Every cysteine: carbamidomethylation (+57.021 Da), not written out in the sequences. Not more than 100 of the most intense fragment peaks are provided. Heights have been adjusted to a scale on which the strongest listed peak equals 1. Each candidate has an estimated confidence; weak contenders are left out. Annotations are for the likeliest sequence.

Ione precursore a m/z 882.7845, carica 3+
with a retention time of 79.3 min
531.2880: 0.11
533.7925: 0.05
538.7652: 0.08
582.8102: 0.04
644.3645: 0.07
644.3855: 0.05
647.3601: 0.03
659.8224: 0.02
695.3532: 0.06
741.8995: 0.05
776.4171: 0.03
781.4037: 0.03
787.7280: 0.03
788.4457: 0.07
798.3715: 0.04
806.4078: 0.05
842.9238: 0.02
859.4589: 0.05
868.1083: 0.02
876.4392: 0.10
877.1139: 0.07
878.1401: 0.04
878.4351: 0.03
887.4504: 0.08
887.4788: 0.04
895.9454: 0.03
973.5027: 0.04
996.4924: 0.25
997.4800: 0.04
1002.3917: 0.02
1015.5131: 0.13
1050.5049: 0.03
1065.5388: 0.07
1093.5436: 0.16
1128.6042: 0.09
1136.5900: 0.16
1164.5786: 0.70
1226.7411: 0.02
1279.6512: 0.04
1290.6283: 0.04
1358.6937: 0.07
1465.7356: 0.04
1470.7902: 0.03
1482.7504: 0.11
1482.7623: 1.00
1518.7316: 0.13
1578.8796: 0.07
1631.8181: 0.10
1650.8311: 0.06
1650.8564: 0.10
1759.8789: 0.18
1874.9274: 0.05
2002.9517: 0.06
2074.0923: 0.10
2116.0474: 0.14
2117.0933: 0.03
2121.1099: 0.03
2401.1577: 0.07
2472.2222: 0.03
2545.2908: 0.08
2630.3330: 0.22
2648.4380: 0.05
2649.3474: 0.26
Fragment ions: y5 at 531.2880; y6 +L at 644.3645; y8 +NE at 887.4504; y9 +Q at 1015.5131; y10 +L at 1128.6042; y14 at 1482.7504; y16 +PA at 1650.8564; y22+++ at 787.7280; b8 at 996.4924; b9 +P at 1093.5436; b10 +A at 1164.5786; b12++ +PG at 659.8224; b13++ +A at 695.3532; b14 +E at 1518.7316; b15 +L at 1631.8181; b16 +Q at 1759.8789; b18 +NE at 2002.9517; b19 +L at 2116.0474; b22 +GDL at 2401.1577; b23 +A at 2472.2222; y14-NH3 at 1465.7356; b9-NH3++ at 538.7652; a10 at 1136.5900; parent-NH3+++ at 877.1139
Assignment: VWLRDPDNPAPGAELQNELGDLAR 0.99
Elemental formula: C115H180N34O38
Precursor mass error: +4.5 ppm
Intensity explained: 49%
Bonds covered: 13 of 23
Precursor neutral mass: 2645.332 Da

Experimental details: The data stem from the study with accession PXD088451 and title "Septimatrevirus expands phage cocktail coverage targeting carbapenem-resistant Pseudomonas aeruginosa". Proteins were digested with trypsin. The instrument used was timsTOF HT.